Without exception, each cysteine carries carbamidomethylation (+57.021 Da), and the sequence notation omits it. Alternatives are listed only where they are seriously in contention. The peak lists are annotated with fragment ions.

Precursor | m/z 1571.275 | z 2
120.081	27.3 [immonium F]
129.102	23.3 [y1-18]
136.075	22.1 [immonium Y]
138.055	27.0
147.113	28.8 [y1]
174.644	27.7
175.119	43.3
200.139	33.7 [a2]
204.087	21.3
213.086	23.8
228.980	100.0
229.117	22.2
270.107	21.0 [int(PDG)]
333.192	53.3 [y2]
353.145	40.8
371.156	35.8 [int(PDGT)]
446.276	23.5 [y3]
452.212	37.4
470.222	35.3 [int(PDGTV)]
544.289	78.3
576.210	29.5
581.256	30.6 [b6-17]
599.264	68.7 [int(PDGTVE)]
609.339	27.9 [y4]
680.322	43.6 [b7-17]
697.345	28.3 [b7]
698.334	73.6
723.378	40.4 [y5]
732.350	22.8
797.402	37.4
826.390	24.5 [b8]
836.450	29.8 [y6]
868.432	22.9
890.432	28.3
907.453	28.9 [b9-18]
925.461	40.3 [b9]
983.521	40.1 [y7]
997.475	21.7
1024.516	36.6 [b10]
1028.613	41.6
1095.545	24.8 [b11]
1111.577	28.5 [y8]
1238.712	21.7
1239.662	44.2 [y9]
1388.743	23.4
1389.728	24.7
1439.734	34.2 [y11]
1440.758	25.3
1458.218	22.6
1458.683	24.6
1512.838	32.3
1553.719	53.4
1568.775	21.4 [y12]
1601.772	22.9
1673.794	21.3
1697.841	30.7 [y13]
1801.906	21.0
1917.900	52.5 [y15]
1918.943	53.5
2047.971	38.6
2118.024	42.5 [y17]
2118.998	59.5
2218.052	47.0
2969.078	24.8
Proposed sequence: NLPDGTVEVVAEGYEESIQQFLNYLWK
Confidence: 0.99
Formula: C144H213N33O46
Calculated monoisotopic mass: 3140.5342 Da
Explained intensity: 46%
Bond coverage: 18 of 26
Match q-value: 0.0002
Neutral mass: 3140.535 Da
Order not fixed by the main ion series: N1-V7, G13-Y14, S17-I18

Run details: The sample: organism: Metallosphaera javensis; material: whole cells; treatment: none (host monoculture). enzyme=trypsin. Peptides were fragmented with HCD and the spectra were recorded on Orbitrap Exploris 480.